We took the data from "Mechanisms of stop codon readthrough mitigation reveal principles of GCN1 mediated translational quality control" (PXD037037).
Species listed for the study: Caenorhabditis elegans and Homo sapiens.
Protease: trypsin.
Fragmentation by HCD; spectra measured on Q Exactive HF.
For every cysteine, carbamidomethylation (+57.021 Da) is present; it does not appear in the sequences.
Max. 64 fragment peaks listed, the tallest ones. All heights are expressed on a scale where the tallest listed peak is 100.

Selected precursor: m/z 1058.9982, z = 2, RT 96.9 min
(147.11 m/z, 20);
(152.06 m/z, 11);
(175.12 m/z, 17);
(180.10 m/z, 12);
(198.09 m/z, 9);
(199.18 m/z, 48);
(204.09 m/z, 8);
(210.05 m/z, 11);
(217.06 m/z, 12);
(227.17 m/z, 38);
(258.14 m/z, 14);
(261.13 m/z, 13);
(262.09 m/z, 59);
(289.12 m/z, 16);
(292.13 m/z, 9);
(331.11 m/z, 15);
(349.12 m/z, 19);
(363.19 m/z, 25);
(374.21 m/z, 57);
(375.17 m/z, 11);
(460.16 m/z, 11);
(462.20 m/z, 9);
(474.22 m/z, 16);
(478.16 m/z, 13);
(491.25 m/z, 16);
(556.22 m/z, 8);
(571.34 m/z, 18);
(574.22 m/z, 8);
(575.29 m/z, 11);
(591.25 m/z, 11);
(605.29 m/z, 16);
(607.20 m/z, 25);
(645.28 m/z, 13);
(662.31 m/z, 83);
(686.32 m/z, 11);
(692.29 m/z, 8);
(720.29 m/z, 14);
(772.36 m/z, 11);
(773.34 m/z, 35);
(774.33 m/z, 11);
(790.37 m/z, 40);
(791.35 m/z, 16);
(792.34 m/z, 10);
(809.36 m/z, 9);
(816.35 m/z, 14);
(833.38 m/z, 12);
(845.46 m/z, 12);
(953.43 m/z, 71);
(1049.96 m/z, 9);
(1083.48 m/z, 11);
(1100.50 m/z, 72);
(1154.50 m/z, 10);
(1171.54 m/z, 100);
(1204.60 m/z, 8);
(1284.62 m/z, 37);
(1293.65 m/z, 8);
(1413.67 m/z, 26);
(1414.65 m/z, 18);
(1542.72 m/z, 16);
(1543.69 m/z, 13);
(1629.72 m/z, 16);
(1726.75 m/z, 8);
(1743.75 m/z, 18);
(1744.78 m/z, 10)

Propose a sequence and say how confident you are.
LIM[Oxidation]NSEEIAFYQGNQSEK
Confidence: secure, 99%

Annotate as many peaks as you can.
y10 1171.54, y6 662.31, y9 1100.50, y8 953.43, internal-M[Oxidation]N 262.09, b3 374.21, a2 199.18, y7 790.37, b2 227.17, y11 1284.62, y7-NH3 773.34, y12 1413.67, y3 363.19, y1 147.11, internal-M[Oxidation]NS 349.12, y5 605.29, y4-NH3 474.22, y13 1542.72, y4 491.25, y14 1629.72, internal-M[Oxidation]NS-H2O 331.11, b7-NH3 816.35, y2-H2O 258.14, internal-IM[Oxidation] 261.13, y6-NH3 645.28, internal-M[Oxidation]NSE 478.16, b7 833.38, internal-IM[Oxidation]N 375.17, y7-H2O 772.36, y9-NH3 1083.48, b5 575.29, b6-H2O 686.32, y10-NH3 1154.50, internal-YQ 292.13, internal-IM[Oxidation]NS 462.20, y15-NH3 1726.75

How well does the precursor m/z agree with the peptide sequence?
Referenced to the computed m/z of 1058.9964, the error is +1.7 ppm.